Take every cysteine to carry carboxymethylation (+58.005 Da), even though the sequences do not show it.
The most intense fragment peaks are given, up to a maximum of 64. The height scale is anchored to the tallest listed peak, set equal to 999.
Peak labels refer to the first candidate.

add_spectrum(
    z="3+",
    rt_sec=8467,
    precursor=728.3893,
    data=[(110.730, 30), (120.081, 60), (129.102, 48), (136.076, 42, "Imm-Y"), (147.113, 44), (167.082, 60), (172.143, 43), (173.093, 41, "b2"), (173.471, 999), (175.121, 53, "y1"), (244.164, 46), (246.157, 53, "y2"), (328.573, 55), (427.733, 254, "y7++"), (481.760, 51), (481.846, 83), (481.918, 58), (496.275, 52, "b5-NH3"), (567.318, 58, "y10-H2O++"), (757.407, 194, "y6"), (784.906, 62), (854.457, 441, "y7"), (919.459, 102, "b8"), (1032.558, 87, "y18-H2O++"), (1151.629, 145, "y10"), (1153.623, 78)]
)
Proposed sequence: TALLNYENLPSLPPVWEAR 0.90
Monoisotopic mass: 2182.1423 Da
Bonds covered: 7 of 18
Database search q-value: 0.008
Protein match: Fibroblast growth factor receptor substrate 2 (FRS2, Q8WU20)
Organism: Homo sapiens
Observed mass: 2182.146 Da
Order taken from the database: T1-A2, L3-N8, P10-L12, P14-E17

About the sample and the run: Derived from Homo sapiens. The sample: material: immortalized podocytes, streptavidin pulldown; treatment: BioID bait Cdc42; genotype: wild type. Proteins were digested with trypsin. Measurements were performed with Orbitrap Fusion as the instrument.